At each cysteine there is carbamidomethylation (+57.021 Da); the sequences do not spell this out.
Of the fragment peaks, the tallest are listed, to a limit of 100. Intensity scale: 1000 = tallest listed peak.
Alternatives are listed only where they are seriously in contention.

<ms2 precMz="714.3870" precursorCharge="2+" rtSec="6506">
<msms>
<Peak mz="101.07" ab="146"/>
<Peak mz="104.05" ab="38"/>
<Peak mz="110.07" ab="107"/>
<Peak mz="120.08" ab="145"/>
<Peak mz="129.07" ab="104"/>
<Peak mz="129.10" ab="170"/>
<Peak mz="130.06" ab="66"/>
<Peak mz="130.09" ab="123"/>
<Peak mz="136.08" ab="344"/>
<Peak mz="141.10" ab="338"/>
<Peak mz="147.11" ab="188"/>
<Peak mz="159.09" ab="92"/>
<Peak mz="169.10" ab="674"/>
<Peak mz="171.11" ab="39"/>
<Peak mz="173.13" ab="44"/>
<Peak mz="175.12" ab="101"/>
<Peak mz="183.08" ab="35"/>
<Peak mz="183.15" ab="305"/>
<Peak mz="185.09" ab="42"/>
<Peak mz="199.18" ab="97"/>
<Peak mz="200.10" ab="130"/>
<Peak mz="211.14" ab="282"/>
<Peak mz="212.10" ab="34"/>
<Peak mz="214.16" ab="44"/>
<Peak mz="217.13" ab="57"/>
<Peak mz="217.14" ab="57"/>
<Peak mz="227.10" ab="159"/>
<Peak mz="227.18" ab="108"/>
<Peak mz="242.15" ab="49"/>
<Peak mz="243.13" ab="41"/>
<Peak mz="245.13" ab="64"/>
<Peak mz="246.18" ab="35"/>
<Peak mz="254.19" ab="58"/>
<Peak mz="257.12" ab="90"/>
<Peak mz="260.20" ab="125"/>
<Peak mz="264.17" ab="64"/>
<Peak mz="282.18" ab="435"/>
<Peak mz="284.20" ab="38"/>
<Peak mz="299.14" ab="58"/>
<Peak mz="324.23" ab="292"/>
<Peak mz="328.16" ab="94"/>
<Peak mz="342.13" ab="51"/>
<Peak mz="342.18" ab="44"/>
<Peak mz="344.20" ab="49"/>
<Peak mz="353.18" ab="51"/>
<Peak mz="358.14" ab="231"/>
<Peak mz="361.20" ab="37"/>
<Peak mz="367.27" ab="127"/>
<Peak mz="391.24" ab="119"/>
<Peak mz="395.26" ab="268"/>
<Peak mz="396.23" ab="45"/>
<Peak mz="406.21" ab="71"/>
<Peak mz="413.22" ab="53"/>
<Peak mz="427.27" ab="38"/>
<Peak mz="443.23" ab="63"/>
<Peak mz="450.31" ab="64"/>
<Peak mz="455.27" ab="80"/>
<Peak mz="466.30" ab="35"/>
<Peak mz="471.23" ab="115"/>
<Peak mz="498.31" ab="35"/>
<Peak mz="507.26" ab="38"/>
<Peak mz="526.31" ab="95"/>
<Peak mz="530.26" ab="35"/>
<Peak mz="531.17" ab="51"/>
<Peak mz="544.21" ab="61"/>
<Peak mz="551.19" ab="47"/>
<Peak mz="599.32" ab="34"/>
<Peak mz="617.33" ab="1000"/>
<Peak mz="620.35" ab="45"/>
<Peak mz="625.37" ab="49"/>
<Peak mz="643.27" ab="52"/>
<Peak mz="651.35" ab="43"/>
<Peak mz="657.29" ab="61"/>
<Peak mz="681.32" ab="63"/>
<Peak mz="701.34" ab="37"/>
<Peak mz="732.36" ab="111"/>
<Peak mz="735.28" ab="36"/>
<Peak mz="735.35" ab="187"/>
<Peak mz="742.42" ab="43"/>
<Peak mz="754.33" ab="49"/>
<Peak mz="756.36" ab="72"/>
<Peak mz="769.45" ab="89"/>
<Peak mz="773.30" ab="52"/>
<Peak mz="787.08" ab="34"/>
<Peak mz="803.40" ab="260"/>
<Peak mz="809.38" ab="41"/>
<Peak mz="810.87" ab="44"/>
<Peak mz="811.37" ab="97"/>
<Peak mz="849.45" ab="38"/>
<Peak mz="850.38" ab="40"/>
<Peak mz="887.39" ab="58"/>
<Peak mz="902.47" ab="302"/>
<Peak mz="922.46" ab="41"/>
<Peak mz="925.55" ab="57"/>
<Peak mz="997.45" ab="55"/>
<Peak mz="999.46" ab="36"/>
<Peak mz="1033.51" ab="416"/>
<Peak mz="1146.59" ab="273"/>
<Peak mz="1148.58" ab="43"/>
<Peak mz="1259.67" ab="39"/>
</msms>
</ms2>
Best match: APILMVADPEMIK
Confidence in the match: very strong, 99%
Next best: none
PTMs: none | Precursor error: +2.1 ppm | From protein: unspecific monooxygenase (LOC127373922, A0A8C4EJG5) | Residues: 79-91 | Protein's organism: Dicentrarchus labrax | Residues whose order the peaks leave open: A1-P2, P9-E10
Peak annotations: immonium M at 104.05 | y1-H2O at 129.10 | y1-NH3 at 130.09 | a2 at 141.10 | y1 at 147.11 | b2 at 169.10 | internal-VA at 171.11 | internal-PI-CO at 183.15 | internal-IL-CO at 199.18 | internal-PI at 211.14 | internal-LM-CO at 217.14 | internal-PE at 227.10 | internal-IL at 227.18 | internal-LM at 245.13 | a3 at 254.19 | y2 at 260.20 | b3-H2O at 264.17 | b3 at 282.18 | internal-PIL at 324.23 | internal-DPE at 342.13 | internal-LMV at 344.20 | internal-PEM at 358.14 | a4 at 367.27 | y3 at 391.24 | b4 at 395.26 | internal-PILM at 455.27 | internal-PEMI at 471.23 | a5 at 498.31 | b5 at 526.31 | y5-H2O at 599.32 | y5 at 617.33 | b6 at 625.37 | y6 at 732.36 | y7 at 803.40 | y8 at 902.47 | y9 at 1033.51 | y10 at 1146.59 | y11 at 1259.67

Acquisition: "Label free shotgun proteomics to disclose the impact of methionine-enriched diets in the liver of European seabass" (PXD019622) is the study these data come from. Taxonomy: Dicentrarchus labrax. The sample: material: liver; time: 85 days of feeding. The digest was prepared with trypsin. Measured on Q Exactive.